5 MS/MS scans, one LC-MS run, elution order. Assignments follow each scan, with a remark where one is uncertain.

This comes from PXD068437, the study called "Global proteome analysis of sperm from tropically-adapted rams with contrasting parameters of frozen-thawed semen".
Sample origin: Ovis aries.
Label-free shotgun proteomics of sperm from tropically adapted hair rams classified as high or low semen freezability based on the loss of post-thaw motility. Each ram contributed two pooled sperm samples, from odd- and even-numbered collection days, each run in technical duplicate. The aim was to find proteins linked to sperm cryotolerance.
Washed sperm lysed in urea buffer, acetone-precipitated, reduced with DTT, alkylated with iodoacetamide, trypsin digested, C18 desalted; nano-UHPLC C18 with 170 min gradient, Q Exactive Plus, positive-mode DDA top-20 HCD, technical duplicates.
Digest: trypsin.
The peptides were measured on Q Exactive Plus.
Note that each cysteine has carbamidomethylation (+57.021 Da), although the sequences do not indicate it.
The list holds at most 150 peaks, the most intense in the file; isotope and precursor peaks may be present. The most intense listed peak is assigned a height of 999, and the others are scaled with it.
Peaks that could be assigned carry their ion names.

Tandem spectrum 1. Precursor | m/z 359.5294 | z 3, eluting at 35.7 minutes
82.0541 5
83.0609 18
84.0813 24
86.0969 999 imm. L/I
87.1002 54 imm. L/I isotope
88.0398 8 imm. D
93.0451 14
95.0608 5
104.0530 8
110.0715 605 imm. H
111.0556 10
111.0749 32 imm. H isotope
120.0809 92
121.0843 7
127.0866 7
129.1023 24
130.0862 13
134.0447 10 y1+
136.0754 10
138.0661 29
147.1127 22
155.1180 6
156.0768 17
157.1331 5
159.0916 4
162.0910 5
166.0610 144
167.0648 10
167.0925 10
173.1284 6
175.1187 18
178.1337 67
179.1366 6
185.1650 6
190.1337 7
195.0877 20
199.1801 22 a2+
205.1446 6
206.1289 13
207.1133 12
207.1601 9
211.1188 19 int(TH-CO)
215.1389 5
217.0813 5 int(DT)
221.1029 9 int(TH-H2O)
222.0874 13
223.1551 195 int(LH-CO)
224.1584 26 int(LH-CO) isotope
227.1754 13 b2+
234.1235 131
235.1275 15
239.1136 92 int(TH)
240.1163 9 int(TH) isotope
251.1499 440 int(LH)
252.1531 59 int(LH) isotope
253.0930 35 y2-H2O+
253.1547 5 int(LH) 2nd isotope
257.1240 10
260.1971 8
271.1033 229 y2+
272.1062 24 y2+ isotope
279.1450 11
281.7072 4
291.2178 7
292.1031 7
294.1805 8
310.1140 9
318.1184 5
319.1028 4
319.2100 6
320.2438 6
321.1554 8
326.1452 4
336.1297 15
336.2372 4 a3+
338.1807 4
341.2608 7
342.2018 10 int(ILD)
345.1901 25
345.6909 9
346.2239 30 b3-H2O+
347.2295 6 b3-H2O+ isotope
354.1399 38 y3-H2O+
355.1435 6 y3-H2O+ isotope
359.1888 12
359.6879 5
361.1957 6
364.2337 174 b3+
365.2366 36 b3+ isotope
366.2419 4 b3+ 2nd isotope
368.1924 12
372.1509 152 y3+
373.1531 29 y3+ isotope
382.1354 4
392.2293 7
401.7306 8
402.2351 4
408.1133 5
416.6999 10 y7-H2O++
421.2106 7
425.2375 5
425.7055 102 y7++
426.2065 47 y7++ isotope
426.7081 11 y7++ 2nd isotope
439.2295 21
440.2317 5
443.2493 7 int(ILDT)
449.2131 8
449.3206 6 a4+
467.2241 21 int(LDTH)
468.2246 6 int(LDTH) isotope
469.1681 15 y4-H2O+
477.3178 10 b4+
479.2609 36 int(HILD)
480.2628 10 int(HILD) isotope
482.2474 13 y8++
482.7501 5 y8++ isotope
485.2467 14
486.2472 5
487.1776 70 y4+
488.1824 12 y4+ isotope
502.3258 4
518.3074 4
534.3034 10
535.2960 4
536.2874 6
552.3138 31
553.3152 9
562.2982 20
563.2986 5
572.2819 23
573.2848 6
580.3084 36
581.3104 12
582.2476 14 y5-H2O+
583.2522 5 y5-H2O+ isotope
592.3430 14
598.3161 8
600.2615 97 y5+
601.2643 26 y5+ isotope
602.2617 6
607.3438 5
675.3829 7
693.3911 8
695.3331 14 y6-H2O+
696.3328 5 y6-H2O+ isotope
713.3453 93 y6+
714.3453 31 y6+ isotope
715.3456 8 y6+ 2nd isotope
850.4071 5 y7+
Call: ILHILDTHD, probability 99%
Precursor mass error: +0.1 ppm
Matched intensity: 75%
Bond coverage: 8 of 8

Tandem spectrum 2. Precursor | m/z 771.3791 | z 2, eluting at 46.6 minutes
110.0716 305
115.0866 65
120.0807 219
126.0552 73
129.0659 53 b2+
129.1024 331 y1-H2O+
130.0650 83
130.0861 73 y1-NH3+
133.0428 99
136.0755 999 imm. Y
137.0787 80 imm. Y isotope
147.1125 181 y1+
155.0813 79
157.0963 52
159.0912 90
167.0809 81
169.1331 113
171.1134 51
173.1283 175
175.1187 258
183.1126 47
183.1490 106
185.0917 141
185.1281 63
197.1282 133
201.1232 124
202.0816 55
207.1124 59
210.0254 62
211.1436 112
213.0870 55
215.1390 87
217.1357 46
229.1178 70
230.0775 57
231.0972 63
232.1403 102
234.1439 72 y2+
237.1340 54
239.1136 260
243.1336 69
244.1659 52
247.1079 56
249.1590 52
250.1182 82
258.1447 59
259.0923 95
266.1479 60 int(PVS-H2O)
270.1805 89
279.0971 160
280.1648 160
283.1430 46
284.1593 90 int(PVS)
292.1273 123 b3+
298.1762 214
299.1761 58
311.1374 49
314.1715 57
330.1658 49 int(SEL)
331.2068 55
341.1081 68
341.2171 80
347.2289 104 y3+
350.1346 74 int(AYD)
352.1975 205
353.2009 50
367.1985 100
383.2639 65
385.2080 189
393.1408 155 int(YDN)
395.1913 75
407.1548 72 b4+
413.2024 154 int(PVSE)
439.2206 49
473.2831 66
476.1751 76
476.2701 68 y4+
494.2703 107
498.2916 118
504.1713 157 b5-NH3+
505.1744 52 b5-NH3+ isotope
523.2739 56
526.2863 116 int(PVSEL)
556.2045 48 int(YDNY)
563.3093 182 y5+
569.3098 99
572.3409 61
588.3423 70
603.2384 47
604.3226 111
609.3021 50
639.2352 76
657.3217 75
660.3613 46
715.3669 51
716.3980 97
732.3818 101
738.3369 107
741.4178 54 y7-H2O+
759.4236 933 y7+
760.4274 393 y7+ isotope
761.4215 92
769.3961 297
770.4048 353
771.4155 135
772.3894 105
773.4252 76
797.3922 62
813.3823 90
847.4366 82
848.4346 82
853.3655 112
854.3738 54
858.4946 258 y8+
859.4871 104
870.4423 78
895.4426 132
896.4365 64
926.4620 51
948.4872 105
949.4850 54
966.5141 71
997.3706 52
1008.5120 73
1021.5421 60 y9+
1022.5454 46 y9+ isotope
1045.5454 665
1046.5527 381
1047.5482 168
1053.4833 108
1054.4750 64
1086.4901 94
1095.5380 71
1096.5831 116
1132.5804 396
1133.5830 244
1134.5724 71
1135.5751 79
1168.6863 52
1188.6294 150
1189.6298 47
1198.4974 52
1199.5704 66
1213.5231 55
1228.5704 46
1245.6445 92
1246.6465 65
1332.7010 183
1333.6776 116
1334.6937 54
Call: GAYDNYVPVSELSK, probability 99%
Precursor mass error: +1.8 ppm
Matched intensity: 28%
Bond coverage: 11 of 13

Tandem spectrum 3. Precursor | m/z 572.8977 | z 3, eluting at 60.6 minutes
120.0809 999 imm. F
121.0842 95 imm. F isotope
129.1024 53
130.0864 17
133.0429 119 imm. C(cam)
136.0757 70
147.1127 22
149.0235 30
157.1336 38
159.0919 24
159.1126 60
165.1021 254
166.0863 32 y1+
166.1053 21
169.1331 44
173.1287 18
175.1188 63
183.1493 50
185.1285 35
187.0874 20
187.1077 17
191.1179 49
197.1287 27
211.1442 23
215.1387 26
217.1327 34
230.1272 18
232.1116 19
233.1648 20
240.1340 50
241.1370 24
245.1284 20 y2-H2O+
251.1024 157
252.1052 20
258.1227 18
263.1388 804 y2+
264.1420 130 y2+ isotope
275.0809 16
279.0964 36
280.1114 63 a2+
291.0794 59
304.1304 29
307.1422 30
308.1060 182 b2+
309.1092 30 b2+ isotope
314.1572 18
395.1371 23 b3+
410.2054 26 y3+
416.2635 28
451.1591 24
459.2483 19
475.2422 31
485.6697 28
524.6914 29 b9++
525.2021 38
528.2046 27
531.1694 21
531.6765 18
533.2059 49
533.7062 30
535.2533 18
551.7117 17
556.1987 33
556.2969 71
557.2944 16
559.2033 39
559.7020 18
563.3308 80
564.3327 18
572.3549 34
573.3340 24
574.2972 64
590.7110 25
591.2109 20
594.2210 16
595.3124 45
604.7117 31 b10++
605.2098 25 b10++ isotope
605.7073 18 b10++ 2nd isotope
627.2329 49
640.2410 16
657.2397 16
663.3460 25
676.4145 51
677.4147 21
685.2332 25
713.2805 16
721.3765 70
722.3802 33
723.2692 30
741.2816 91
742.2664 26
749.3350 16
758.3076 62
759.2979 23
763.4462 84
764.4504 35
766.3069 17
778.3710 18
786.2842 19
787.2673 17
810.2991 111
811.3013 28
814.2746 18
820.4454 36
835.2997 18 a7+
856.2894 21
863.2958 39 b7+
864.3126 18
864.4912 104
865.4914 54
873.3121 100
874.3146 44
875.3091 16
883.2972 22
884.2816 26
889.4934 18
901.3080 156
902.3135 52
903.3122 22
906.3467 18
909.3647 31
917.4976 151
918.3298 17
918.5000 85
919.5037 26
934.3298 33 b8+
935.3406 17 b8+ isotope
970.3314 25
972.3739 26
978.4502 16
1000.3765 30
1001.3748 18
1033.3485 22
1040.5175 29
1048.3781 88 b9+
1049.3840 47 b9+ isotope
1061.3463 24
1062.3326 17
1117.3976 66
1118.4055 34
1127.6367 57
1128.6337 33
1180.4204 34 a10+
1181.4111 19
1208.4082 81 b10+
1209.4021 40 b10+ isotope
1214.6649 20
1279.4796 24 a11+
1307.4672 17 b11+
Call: FCSESDHANCVFPF, probability 99%
Precursor mass error: +0.3 ppm
Matched intensity: 39%
Bond coverage: 9 of 13

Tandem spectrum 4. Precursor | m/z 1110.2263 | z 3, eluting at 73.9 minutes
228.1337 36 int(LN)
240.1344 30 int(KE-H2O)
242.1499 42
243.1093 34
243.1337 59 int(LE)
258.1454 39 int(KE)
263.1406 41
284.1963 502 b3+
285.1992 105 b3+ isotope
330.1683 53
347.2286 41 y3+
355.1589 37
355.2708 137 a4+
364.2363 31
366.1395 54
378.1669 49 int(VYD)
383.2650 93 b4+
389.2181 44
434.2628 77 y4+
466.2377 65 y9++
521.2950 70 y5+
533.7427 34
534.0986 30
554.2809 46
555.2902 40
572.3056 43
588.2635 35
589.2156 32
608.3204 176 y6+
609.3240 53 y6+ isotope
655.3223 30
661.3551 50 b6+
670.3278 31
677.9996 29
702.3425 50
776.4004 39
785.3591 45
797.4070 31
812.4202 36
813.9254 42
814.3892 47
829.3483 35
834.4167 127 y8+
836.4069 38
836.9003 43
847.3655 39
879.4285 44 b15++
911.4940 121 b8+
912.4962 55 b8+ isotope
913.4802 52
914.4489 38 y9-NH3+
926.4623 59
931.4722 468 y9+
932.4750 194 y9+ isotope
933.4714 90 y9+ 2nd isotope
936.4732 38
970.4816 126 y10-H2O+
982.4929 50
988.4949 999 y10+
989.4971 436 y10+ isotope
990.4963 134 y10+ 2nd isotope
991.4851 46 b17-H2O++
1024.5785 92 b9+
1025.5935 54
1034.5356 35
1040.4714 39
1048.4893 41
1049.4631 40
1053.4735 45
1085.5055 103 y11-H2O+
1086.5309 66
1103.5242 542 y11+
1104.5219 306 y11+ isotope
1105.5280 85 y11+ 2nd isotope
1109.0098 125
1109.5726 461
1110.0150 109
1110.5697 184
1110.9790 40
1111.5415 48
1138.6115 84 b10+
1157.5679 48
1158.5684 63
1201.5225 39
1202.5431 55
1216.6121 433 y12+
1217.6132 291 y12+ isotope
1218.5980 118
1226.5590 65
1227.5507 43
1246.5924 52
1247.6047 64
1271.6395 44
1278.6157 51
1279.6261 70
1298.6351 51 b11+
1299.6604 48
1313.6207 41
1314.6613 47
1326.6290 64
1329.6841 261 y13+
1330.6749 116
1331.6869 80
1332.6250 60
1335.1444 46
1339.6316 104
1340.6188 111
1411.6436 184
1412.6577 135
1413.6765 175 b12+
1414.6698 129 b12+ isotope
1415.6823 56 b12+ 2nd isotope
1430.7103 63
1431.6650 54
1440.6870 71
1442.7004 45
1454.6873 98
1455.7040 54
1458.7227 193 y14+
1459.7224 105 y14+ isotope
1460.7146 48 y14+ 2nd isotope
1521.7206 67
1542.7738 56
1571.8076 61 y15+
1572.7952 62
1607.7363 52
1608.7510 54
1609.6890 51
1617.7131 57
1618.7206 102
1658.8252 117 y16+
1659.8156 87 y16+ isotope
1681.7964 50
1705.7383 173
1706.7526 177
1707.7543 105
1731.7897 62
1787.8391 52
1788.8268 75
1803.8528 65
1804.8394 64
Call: VLAVYDLHLNCDKESLEIIDGPPESSSSLK, probability 99%
Precursor mass error: +0.8 ppm
Matched intensity: 56%
Bond coverage: 21 of 29
Protein: CUB domain-containing protein (JEQ12_011725, A0A836CSK9)

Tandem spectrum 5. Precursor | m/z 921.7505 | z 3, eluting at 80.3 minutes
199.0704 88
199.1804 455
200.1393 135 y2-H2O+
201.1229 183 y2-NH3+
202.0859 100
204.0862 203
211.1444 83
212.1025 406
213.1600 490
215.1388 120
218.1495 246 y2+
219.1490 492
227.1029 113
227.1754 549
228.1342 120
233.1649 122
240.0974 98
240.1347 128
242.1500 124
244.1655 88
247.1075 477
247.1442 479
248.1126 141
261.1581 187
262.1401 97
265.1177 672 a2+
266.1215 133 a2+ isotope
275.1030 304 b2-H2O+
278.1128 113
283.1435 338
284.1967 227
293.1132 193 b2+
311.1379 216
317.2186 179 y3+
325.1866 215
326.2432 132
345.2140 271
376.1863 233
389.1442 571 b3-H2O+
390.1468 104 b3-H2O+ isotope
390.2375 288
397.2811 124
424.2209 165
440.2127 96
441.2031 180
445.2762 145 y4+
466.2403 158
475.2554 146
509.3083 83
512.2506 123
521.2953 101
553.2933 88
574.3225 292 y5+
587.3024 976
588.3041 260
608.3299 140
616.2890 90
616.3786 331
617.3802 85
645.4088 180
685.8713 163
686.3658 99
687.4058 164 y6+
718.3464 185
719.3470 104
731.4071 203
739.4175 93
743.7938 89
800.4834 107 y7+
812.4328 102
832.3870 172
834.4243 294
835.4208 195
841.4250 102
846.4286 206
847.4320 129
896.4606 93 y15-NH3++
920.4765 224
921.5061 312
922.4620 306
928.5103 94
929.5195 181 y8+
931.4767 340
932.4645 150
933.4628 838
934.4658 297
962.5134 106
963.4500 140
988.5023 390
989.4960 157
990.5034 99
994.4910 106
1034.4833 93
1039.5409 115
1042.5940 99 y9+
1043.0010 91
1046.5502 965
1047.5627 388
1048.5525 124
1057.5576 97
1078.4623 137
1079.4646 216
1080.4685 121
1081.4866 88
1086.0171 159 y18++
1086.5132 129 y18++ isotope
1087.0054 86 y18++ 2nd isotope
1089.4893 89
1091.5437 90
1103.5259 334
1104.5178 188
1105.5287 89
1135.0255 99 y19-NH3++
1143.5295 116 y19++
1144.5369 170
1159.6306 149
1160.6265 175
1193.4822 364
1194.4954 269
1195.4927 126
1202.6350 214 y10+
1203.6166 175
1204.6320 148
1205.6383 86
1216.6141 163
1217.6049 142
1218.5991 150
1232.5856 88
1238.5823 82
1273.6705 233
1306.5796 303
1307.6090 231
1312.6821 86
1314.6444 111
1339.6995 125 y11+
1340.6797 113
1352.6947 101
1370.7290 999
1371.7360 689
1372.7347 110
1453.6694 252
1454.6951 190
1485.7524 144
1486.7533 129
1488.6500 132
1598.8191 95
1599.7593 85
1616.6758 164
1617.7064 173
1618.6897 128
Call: EYNAN(deam)SCDQNLNHCLELIEQVAK, probability 60%; alternatively EYNANSCDQN(deam)LNHCLELIEQVAK, probability 20%; alternatively EYNANSCDQNLN(deam)HCLELIEQVAK, probability 15%
The site of the modification is ambiguous.